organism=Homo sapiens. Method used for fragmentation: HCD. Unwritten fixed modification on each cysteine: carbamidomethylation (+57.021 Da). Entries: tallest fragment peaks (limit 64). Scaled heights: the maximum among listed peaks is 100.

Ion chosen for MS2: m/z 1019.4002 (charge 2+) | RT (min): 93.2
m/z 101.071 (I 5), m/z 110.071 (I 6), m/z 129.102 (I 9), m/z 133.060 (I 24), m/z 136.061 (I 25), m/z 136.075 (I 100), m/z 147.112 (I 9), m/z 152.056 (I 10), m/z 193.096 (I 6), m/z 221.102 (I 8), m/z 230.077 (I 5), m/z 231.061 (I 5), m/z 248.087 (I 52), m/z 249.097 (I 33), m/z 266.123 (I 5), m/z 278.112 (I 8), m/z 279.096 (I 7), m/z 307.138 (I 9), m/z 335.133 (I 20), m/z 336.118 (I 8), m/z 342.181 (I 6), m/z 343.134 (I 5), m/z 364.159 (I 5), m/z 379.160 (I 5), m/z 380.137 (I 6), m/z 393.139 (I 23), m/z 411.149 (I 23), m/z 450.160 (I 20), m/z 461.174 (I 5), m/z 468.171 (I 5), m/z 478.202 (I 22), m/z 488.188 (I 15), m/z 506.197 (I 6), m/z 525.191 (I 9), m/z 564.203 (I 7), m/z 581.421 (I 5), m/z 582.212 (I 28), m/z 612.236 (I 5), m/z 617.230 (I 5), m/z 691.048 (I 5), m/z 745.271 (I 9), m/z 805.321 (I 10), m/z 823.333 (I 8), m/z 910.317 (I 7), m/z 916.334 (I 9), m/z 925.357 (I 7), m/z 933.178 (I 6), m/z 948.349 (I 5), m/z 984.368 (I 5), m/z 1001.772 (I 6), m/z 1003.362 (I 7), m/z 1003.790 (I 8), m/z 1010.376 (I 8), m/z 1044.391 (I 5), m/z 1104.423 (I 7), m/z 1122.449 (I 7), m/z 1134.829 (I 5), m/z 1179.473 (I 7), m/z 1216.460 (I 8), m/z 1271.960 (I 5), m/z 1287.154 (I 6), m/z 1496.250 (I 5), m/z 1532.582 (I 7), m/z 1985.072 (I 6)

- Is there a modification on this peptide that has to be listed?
  No, nothing to report.

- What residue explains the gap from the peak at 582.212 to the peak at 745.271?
  The observed gap, 163.059, agrees with the residue mass of tyrosine (Y), 163.063.

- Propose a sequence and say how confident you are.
  GGYGGGGPGYGNQGGGYGGGYDN
Match confidence: confident, 99%

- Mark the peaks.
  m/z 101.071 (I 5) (Q immonium), m/z 110.071 (I 6) (unknown), m/z 129.102 (I 9) (unknown), m/z 133.060 (I 24) (y_1+), m/z 136.061 (I 25) (unknown), m/z 136.075 (I 100) (Y immonium), m/z 147.112 (I 9) (unknown), m/z 152.056 (I 10) (unknown), m/z 193.096 (I 6) (unknown), m/z 221.102 (I 8) (unknown), m/z 230.077 (I 5) (y_2-H2O+), m/z 231.061 (I 5) (y_2-NH3+), m/z 248.087 (I 52) (y_2+), m/z 249.097 (I 33) (unknown), m/z 266.123 (I 5) (unknown), m/z 278.112 (I 8) (b_3+), m/z 279.096 (I 7) (internal-YD), m/z 307.138 (I 9) (a_4+), m/z 335.133 (I 20) (b_4+), m/z 336.118 (I 8) (internal-GYD), m/z 342.181 (I 6) (unknown), m/z 343.134 (I 5) (unknown), m/z 364.159 (I 5) (unknown), m/z 379.160 (I 5) (unknown), m/z 380.137 (I 6) (unknown), m/z 393.139 (I 23) (y_3-H2O+), m/z 411.149 (I 23) (y_3+), m/z 450.160 (I 20) (y_4-H2O+), m/z 461.174 (I 5) (unknown), m/z 468.171 (I 5) (y_4+), m/z 478.202 (I 22) (a_7+), m/z 488.188 (I 15) (b_7-H2O+), m/z 506.197 (I 6) (b_7+), m/z 525.191 (I 9) (y_5+), m/z 564.203 (I 7) (y_6-H2O+), m/z 581.421 (I 5) (unknown), m/z 582.212 (I 28) (y_6+), m/z 612.236 (I 5) (unknown), m/z 617.230 (I 5) (unknown), m/z 691.048 (I 5) (unknown), m/z 745.271 (I 9) (y_7+), m/z 805.321 (I 10) (b_10-H2O+), m/z 823.333 (I 8) (b_10+), m/z 910.317 (I 7) (unknown), m/z 916.334 (I 9) (y_10+), m/z 925.357 (I 7) (unknown), m/z 933.178 (I 6) (unknown), m/z 948.349 (I 5) (unknown), m/z 984.368 (I 5) (unknown), m/z 1001.772 (I 6) (unknown), m/z 1003.362 (I 7) (unknown), m/z 1003.790 (I 8) (unknown), m/z 1010.376 (I 8) (unknown), m/z 1044.391 (I 5) (y_11+), m/z 1104.423 (I 7) (unknown), m/z 1122.449 (I 7) (b_13+), m/z 1134.829 (I 5) (unknown), m/z 1179.473 (I 7) (b_14+), m/z 1216.460 (I 8) (unknown), m/z 1271.960 (I 5) (unknown), m/z 1287.154 (I 6) (unknown), m/z 1496.250 (I 5) (unknown), m/z 1532.582 (I 7) (y_16+), m/z 1985.072 (I 6) (unknown)

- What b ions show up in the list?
  b3, b4, b7, b10, b13 and b14.

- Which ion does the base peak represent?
  Assignment for m/z 136.075: Y immonium, i.e. the immonium ion of tyrosine.

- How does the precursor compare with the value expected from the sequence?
  The calculated m/z equals 1019.4015; accordingly, the error equals -1.3 ppm.

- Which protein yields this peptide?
  Heterogeneous nuclear ribonucleoproteins A2/B1 (HNRNPA2B1, P22626), residues 267 to 289.